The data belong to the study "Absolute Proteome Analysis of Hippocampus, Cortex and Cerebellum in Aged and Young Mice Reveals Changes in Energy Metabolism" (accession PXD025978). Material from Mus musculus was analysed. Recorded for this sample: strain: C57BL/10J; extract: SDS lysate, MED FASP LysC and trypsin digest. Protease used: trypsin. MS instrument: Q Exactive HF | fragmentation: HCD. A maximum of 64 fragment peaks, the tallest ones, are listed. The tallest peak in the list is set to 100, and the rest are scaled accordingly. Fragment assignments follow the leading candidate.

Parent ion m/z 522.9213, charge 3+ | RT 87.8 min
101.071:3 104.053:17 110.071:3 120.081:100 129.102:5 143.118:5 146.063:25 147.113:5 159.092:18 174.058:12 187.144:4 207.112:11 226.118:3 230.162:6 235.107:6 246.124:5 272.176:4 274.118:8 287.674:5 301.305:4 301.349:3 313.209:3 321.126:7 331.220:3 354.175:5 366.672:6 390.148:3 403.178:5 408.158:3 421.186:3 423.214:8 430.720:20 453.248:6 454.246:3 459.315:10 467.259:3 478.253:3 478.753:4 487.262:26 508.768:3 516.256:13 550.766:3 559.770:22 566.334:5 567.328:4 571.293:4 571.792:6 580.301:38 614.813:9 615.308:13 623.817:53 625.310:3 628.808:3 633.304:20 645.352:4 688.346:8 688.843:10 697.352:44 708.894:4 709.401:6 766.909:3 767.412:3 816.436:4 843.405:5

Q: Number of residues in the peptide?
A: A total of 12 residues.

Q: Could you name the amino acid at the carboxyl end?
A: K (lysine).

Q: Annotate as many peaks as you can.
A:
ion	m/z
immonium M	104.053
immonium F	120.081
y1-H2O	129.102
a1	146.063
y1	147.113
immonium W	159.092
b1	174.058
internal FS-CO	207.112
y3^2	230.162
internal FS	235.107
internal SW-CO	246.124
internal SW	274.118
y4^2	287.674
internal RR	313.209
b2	321.126
b3-H2O	390.148
internal FSW-H2O	403.178
b3	408.158
internal FSW	421.186
y7^2	430.720
y3	459.315
y8-H2O^2	478.253
y8-NH3^2	478.753
y8^2	487.262
y9-H2O^2	571.293
y9-NH3^2	571.792
y9^2	580.301
y10-H2O^2	614.813
y10-NH3^2	615.308
y10^2	623.817
y11-H2O^2	688.346
y11-NH3^2	688.843
y11^2	697.352
y7-NH3	843.405

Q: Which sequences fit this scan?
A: (+42.01)-MFSWLGNDDRRK
Probability: 0.99